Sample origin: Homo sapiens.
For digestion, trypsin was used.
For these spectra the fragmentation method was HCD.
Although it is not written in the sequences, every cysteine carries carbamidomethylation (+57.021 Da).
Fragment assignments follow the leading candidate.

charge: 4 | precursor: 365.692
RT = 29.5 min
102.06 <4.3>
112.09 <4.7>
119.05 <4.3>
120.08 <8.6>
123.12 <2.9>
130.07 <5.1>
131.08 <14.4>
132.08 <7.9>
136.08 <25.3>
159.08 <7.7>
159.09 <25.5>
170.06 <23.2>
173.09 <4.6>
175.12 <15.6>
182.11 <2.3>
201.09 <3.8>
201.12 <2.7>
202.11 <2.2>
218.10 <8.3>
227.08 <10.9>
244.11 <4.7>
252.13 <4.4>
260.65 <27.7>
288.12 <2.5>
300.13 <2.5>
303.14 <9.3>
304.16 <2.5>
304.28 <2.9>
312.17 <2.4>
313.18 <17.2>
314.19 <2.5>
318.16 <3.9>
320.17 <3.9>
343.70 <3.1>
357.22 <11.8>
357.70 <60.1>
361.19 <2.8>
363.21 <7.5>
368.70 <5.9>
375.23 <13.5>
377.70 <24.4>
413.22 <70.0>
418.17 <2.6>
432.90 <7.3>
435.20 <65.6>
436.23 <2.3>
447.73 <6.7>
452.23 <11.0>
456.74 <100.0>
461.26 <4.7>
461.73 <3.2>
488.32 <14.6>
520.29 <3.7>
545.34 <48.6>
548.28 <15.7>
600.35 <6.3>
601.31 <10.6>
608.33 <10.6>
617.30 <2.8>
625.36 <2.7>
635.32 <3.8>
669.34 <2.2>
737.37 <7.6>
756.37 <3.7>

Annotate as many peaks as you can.
175.12 y1; 625.36 y4; 313.18 y4(2+); 377.70 y5(2+); 252.13 y5(3+); 413.22 y6(2+); 456.74 y7(2+); 432.90 y10(3+); 320.17 b2; 435.20 b3; 218.10 b3(2+); 548.28 b4; 635.32 b5; 318.16 b5(2+); 314.19 y2-17; 461.26 y3-17; 608.33 y4-17; 737.37 y5-17; 368.70 y5-18(2+); 447.73 y7-18(2+); 303.14 b2-17; 418.17 b3-17; 617.30 b5-18; 520.29 a4; 361.19 prec-18(4+); 131.08 int(SA-28); 159.08 int(SA); 173.09 int(AE-28); 201.09 int(AE); 201.12 int(IS); 288.12 int(SAE); 102.06 Imm-E; 112.09 Imm-R-17; 120.08 Imm-F; 136.08 Imm-Y

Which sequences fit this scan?
YRDISAEFFRR (99%)

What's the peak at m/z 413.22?
m/z 413.22 is y6(2+): the last 6 residues (AEFFRR), charge 2+.